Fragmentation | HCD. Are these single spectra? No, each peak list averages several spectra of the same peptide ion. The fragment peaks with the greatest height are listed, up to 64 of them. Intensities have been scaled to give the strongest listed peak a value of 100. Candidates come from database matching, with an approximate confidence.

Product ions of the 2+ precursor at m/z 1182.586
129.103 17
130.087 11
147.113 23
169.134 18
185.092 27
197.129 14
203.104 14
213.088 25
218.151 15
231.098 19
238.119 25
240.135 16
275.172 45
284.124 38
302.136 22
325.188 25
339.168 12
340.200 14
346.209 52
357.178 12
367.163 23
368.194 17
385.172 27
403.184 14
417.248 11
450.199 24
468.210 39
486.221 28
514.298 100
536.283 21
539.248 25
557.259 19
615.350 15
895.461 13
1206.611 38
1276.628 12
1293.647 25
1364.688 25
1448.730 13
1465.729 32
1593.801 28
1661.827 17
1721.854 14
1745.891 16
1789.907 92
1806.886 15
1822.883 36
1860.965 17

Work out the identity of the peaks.
y2 +AK-[+21.9819] (240.135), y4 +AG (368.194), y6 +PA (536.283), y13 (1206.611), y14 +S (1293.647), y15 +A (1364.688), y16 +T (1465.729), y17 +Q (1593.801), y19 +PV (1789.907), y19^2 (895.461), y20 +A (1860.965), b2 +ET (231.098), b3 +A (302.136), b4 +T (403.184), y14-NH3 (1276.628), y16-NH3 (1448.730), b2-H2O (213.088), b3-H2O (284.124), b4-H2O (385.172), b5-H2O (486.221), b6-H2O (557.259), a2 (203.104), int(PV-CO) (169.134), int(SP) (185.092), int(PV) (197.129), int(PVQ) (325.188), int(TASP) (357.178)

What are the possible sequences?
1) ETATTAPVQTASPAQTTATPAAGAK with a sodium ion in place of a proton (+21.982 Da) (unlocalised): 99%

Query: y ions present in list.
y2, y4, y6, y13, y14, y15, y16, y17, y19 and y20.